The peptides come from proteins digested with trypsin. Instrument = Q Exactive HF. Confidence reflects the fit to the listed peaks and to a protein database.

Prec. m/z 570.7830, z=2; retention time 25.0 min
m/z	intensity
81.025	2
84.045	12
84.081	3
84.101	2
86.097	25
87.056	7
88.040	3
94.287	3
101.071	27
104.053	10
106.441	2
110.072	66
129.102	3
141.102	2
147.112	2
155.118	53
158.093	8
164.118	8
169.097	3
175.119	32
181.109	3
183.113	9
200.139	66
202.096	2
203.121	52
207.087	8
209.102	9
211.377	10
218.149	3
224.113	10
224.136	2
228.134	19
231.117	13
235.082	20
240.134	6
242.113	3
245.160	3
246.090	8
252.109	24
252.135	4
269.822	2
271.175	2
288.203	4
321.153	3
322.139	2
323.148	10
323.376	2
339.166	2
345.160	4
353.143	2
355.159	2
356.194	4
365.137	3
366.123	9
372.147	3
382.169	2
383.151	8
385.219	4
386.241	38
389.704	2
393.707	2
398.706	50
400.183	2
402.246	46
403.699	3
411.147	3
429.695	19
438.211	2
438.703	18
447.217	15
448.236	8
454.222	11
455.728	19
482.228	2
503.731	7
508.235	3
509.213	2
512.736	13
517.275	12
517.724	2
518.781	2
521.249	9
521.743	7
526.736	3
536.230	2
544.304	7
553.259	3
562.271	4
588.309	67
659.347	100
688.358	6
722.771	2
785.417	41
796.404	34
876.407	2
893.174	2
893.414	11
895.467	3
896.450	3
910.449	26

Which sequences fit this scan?
VMNHAADNIR (confidence 99%)

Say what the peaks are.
{"86.097": "imm(L/I)", "87.056": "imm(N)", "88.040": "imm(D)", "104.053": "imm(M)", "110.072": "imm(H)", "158.093": "y1-NH3", "175.119": "y1", "181.109": "HA-CO internal", "200.139": "NI-CO internal", "203.121": "a2", "209.102": "HA internal", "224.113": "NH-CO internal", "228.134": "NI internal", "231.117": "b2", "246.090": "MN internal", "252.109": "NH internal", "271.175": "y2-NH3", "288.203": "y2", "323.148": "NHA internal", "345.160": "b3", "383.151": "MNH internal", "385.219": "y3-NH3", "389.704": "y7-H2O 2+", "398.706": "y7 2+", "402.246": "y3", "447.217": "y8-NH3 2+", "455.728": "y8 2+", "512.736": "y9-NH3 2+", "517.275": "y4", "521.249": "y9 2+", "536.230": "b5-NH3", "553.259": "b5", "562.271": "p-NH3 2+", "588.309": "y5", "659.347": "y6", "796.404": "y7", "893.414": "y8-NH3", "910.449": "y8"}

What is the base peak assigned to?
The annotation at m/z 659.347 is y6, which stands for the last 6 residues (AADNIR), charge 1+.

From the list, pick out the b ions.
b2, b3 and b5.

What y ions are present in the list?
y1, y2, y3, y4, y5, y6, y7, y8 and y9.

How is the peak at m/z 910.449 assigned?
m/z 910.449 is labelled y8, which refers to the last 8 residues (NHAADNIR), charge 1+.